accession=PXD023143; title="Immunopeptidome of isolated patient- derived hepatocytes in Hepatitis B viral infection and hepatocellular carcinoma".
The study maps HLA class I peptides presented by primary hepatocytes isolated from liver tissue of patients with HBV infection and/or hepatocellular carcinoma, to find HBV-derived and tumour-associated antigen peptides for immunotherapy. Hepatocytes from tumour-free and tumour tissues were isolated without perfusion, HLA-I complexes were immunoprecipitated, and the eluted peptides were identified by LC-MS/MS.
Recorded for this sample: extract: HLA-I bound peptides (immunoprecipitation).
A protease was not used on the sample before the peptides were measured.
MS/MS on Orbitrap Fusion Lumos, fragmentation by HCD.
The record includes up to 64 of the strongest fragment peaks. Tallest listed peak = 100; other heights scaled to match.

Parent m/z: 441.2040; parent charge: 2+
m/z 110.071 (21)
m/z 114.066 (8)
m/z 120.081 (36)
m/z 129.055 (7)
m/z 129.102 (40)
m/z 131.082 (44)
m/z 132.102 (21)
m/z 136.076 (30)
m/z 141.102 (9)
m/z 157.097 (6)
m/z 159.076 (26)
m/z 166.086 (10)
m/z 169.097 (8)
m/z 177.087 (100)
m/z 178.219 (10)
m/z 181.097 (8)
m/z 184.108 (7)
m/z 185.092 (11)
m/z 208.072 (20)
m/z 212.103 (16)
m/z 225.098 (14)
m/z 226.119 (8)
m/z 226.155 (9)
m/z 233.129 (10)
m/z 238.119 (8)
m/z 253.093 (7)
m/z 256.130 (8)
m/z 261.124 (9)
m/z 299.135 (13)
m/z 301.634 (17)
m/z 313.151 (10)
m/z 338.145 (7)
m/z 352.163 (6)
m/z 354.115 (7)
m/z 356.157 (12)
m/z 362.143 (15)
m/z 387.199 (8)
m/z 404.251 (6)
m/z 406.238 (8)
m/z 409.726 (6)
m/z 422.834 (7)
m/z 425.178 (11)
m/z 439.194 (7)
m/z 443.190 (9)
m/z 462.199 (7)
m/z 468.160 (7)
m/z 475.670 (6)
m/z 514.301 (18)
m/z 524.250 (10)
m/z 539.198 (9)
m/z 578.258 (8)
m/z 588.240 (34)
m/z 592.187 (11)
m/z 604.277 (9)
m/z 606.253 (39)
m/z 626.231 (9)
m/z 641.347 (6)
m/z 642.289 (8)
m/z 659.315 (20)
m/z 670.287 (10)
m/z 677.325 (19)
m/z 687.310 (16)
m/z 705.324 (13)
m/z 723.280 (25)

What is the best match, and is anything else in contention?
YPNSGSVSA, probability 0.98

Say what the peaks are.
y2+ at 177.09, b2+ at 261.12, b4+ at 462.20, b6+ at 606.25, b7+ at 705.32, y2-H2O+ at 159.08, b6-H2O+ at 588.24, b7-H2O+ at 687.31, a2+ at 233.13, a6+ at 578.26, a7+ at 677.33, int. PNS at 299.14, int. PNSG at 356.16, int. PNSGS at 443.19, Y immonium at 136.08

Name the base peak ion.
m/z 177.087 is labelled y2+, which refers to the last 2 residues (SA), charge 1+.

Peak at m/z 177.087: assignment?
The ion observed at m/z 177.087 is y2+. It represents the last 2 residues (SA), charge 1+.

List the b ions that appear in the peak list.
b2, b4, b6 and b7.

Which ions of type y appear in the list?
y2.